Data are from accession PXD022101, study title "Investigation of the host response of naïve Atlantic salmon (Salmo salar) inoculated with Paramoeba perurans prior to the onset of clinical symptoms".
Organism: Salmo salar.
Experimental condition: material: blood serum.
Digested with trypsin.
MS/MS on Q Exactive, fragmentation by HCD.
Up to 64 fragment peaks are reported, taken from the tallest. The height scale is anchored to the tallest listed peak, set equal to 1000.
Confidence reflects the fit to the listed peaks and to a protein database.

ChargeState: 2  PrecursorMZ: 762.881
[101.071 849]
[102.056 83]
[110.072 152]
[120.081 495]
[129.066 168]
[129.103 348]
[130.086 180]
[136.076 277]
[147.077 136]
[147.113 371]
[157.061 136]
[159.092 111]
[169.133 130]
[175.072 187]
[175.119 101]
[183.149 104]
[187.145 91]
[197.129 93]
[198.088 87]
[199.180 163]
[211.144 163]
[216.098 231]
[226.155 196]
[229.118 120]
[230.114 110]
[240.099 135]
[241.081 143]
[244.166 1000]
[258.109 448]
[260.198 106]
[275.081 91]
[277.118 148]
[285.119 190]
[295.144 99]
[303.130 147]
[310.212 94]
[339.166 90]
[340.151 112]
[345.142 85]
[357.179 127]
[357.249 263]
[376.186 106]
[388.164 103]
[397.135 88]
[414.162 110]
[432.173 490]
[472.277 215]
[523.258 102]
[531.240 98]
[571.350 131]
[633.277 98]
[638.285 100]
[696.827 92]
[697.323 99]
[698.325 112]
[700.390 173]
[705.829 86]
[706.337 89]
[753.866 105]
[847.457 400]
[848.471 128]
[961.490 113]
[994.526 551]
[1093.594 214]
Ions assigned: 101.071 = immonium Q | 102.056 = immonium E | 120.081 = immonium F | 129.103 = y1-18 | 130.086 = y1-17 | 147.077 = a2 | 147.113 = y1 | 157.061 = b2-18 | 175.072 = b2 | 183.149 = internal-LP-28 | 198.088 = internal-SQ-18 | 211.144 = internal-LP | 216.098 = internal-SQ | 226.155 = y2-18 | 229.118 = internal-EV | 230.114 = internal-QE-28 | 240.099 = internal-QE-18 | 244.166 = y2 | 258.109 = internal-QE | 277.118 = internal-FE | 285.119 = b3-18 | 295.144 = internal-FF | 303.130 = b3 | 339.166 = internal-QEV-18 | 345.142 = internal-SQE | 357.179 = internal-QEV | 357.249 = y3 | 376.186 = internal-EVF | 414.162 = b4-18 | 432.173 = b4 | 472.277 = y4 | 523.258 = internal-EVFF | 531.240 = b5 | 571.350 = y5 | 700.390 = y6 | 847.457 = y7 | 994.526 = y8 | 1093.594 = y9
Assignment: SSQEVFFEVDLPK
Certainty: firm
PTMs: none; Chemical formula: C70H105N15O23; Theoretical neutral mass: 1523.7508 Da; Matched intensity: 75%; Bond coverage: 11 of 12; Neutral mass: 1523.747 Da